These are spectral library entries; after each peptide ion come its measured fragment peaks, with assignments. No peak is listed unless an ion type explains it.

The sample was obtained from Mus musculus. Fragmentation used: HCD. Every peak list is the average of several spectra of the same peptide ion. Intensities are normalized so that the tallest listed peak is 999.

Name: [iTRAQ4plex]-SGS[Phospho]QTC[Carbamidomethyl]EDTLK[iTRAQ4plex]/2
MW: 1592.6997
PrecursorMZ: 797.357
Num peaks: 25
102.055 10 immonium E
145.107 109 tag ion
204.145 47 a1
232.142 75 b1
289.164 32 b2
291.214 328 y1
358.183 147 b3-H3PO4
404.298 90 y2
486.243 85 b4-H3PO4
505.347 254 y3
587.290 26 b5-H3PO4
602.360 11 y4-H2O
620.372 62 y4
748.369 999 prec-H3PO4^2
876.363 29 b7-H3PO4
909.445 58 y6
991.390 105 b8-H3PO4
1010.492 60 y7
1092.433 27 b9-H3PO4
1121.527 29 y8-NH3
1138.542 28 y8
1205.513 23 b10-H3PO4
1207.578 34 y9-H3PO4
1208.565 28 y9-H3PO4+i
1264.588 60 y10-H3PO4
Certainty: near certain